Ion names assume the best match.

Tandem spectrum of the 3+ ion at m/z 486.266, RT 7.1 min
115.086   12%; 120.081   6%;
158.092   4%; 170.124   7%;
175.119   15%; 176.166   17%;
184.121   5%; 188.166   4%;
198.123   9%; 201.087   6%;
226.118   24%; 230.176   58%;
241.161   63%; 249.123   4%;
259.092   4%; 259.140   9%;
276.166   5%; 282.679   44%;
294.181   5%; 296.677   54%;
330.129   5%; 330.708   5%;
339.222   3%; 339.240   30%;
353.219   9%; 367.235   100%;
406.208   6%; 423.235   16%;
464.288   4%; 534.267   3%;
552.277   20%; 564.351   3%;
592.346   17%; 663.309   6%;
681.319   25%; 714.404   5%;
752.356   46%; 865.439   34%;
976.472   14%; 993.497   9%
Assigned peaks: 175.119 -> y1 +R, 276.166 -> y2 +T, 423.235 -> y3 +F, 552.277 -> y4 +E, 681.319 -> y5 +E, 752.356 -> y6 +A, 865.439 -> y7 +L, 993.497 -> y8 +Q, 184.121 -> b1(2+) +[+229.1629]-H, 592.346 -> b3 +PQ, 296.677 -> b3(2+), 353.219 -> b4(2+) +L, 158.092 -> y1-NH3, 259.140 -> y2-NH3, 406.208 -> y3-NH3, 534.267 -> y4-H2O, 663.309 -> y5-H2O, 976.472 -> y8-NH3, 564.351 -> a3, 198.123 -> internal PQ-CO, 201.087 -> internal AE, 226.118 -> internal PQ, 249.123 -> internal FT, 259.092 -> internal EE, 330.129 -> internal AEE, 120.081 -> F immonium
Leading candidate: [+229.1629]-HPQLAEEFTR - 99%
Elemental formula: C62[13C]4H102N17[15N]O19; Calculated monoisotopic mass: 1455.7673 Da; Explained intensity: 50%; Cleavages seen: 9 of 9; Protein match: Transketolase 2 (tktB, P33570); Organism: Escherichia coli; Neutral mass: 1455.776 Da; Order taken from the database: none

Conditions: Biological source: Escherichia coli. Recorded for this sample: strain: DH5-alpha; material: cell lysate digest; medium: LB broth. Enzymatic digestion was performed using trypsin. Mass spectrometer: Orbitrap Fusion. Fragmentation method: HCD.